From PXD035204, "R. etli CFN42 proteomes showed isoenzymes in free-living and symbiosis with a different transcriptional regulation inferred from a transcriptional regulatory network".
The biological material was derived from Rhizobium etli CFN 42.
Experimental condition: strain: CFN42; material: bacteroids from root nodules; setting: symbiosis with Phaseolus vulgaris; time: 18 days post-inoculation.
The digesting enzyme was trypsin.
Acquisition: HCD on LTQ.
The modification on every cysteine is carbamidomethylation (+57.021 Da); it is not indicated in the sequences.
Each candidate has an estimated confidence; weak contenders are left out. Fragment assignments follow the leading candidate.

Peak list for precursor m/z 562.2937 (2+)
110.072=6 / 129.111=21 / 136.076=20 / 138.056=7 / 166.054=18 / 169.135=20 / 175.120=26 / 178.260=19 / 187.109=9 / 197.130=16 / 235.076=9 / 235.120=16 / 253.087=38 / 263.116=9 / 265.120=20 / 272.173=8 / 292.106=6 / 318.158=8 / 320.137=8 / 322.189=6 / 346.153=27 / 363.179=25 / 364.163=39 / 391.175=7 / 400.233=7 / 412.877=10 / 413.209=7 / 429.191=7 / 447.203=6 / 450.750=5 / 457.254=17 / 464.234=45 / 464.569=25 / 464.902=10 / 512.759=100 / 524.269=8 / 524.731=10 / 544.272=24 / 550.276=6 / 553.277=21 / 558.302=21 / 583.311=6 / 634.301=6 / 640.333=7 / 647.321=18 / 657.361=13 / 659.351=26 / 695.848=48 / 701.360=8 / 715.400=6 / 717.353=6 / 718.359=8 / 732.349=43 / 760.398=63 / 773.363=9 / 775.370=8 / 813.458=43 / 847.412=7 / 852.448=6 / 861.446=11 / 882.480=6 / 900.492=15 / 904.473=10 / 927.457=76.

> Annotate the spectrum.
* 169.135 = a2
* 175.120 = y1
* 197.130 = b2
* 272.173 = y2
* 400.233 = y4
* 464.234 = y9²⁺
* 512.759 = y10²⁺
* 524.269 = b5
* 701.360 = y7
* 927.457 = y9

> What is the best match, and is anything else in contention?
VPPETAEGAPR - secure, 99%

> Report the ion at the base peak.
The peak at m/z 512.759 is the ion y10²⁺, which here means the last 10 residues (PPETAEGAPR), charge 2+.

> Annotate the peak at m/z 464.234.
The peak at m/z 464.234 comes from y9²⁺, that is, the last 9 residues (PETAEGAPR), charge 2+.

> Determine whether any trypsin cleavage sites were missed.
Zero missed sites.

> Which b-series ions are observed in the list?
b2 and b5.